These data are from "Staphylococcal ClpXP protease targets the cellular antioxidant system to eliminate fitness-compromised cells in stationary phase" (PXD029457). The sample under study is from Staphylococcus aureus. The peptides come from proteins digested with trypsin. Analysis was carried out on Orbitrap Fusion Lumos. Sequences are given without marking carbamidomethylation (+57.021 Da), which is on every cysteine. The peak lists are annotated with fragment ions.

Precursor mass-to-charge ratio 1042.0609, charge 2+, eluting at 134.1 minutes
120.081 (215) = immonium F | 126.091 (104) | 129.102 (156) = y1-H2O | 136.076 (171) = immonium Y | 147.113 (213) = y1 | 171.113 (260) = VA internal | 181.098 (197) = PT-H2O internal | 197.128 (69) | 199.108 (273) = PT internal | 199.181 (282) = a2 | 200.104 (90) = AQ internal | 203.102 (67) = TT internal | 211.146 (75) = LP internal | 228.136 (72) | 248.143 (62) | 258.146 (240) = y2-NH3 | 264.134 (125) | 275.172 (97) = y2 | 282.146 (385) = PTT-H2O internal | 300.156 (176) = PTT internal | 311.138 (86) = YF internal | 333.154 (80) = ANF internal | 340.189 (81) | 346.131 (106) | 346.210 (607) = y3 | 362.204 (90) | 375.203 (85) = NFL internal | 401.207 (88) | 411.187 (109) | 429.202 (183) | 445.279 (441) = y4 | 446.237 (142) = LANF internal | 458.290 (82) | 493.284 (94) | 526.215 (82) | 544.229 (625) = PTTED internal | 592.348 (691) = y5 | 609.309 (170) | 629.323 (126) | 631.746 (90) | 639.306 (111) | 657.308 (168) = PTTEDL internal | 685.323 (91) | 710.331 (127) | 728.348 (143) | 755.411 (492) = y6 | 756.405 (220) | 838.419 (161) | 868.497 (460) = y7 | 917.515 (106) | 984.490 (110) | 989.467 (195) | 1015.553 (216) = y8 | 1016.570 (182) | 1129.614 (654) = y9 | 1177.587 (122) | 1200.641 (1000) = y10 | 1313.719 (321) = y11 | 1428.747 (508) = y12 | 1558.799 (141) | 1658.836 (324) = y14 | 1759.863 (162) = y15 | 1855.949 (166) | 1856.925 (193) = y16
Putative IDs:
1) LLPTTEDLANFLYFVAQK (prob. 0.99)
Modified residues: none; Formula: C99H151N21O28; Backbone bonds with an ion: 15 of 17; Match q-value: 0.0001; Peptide ends: one end was not made by the enzyme; Order taken from the database: T5-E6